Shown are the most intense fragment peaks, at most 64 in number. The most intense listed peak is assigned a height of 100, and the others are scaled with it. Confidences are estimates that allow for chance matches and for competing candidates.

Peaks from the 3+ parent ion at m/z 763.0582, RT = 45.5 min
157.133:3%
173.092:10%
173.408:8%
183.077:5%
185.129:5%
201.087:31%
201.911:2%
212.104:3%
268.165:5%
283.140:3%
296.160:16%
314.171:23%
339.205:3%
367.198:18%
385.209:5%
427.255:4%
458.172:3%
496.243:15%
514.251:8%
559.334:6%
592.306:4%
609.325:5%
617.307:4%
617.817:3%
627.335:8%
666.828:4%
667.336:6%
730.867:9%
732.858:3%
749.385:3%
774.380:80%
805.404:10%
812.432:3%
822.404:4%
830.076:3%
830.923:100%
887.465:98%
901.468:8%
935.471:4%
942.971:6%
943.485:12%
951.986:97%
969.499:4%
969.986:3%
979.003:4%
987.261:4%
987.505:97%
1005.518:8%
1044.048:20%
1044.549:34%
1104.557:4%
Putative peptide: Q[Deamidated]ALAEIISQVEALDMDEVRR - secure, 99%
Modifications: deamidation on Q1
Chemical formula: C96H163N27O35S
Matched intensity: 90%
Ions assigned: y4 = 559.334, y6 +MD = 805.404, y9 +ALD = 1104.557, y10^2+ +E = 617.307, y11^2+ +V = 666.828, y12^2+ +Q = 730.867, y13^2+ +S = 774.380, y14^2+ +I = 830.923, y15^2+ +I = 887.465, y16^2+ +E = 951.986, y17^2+ +A = 987.505, y18^2+ +L = 1044.048, b2 +Q[Deamidated]A = 201.087, b3 +L = 314.171, b4 +A = 385.209, b5 +E = 514.251, b6 +I = 627.335, y14-NH3^2+ = 822.404, y16-H2O^2+ = 942.971, y16-NH3^2+ = 943.485, y17-NH3^2+ = 979.003, b2-H2O = 183.077, b3-H2O = 296.160, b4-H2O = 367.198, b5-H2O = 496.243, b6-H2O = 609.325, a2 = 173.092, internal-AL-CO = 157.133, internal-AL = 185.129, internal-LAEI = 427.255, y18^2+ iso1 = 1044.549

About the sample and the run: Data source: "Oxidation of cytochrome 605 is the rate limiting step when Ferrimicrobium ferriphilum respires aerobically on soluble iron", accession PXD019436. Taxonomy: Ferrimicrobium acidiphilum DSM 19497. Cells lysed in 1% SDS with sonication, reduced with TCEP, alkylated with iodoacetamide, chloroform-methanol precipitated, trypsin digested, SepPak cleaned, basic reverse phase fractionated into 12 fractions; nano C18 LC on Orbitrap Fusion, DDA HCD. Conditions of this sample: strain: DSM 19497; material: cells. Digestion protease: trypsin. Run on Orbitrap Fusion, fragmented with HCD.